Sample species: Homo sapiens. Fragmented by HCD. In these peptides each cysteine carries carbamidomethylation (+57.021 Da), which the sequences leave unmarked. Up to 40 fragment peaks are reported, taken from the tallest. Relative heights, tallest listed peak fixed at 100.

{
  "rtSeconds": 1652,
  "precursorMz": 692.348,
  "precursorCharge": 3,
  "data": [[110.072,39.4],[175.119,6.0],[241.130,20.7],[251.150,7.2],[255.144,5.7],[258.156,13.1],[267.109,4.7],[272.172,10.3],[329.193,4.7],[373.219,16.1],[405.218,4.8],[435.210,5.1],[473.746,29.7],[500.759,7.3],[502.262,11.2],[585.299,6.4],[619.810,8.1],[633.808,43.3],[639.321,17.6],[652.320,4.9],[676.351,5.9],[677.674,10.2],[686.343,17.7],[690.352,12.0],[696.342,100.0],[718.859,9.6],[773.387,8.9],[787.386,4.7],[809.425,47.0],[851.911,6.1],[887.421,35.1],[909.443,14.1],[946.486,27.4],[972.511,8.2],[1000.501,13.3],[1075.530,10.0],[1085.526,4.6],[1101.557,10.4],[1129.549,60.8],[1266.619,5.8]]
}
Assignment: TRPTETSNLEHLGHETPR
Match confidence: almost certain, 99%
Other possibilities: -
Mods: none | Chemical formula: C86H139N29O31 | Theoretical neutral mass: 2074.0192 Da | Explained intensity: 93% | Cleavages seen: 13 of 17 | From protein: N-acetylglucosamine-1-phosphotransferase subunit gamma (GNPTG, Q9UJJ9) | Protein positions: 271-288 | Taxon: Homo sapiens | Measured neutral mass: 2074.022 Da | Order taken from the database: T1-R2, P3-E5, S7-N8
Ions assigned: 110.072 immonium H, 175.119 y1, 241.130 b2-NH3, 251.150 internal-HL, 255.144 y2-NH3, 258.156 b2, 267.109 internal-EH, 272.172 y2, 373.219 y3, 405.218 y7²⁺, 435.210 b8-H2O²⁺, 473.746 y8²⁺, 500.759 b9²⁺, 502.262 y4, 585.299 b5, 633.808 b11²⁺, 639.321 y5, 686.343 b6, 690.352 b12²⁺, 696.342 y6, 718.859 b13²⁺, 787.386 b14²⁺, 809.425 y7, 851.911 b15²⁺, 887.421 b8, 909.443 y16²⁺, 946.486 y8, 972.511 a9, 1000.501 b9, 1075.530 y9, 1101.557 a10, 1129.549 b10, 1266.619 b11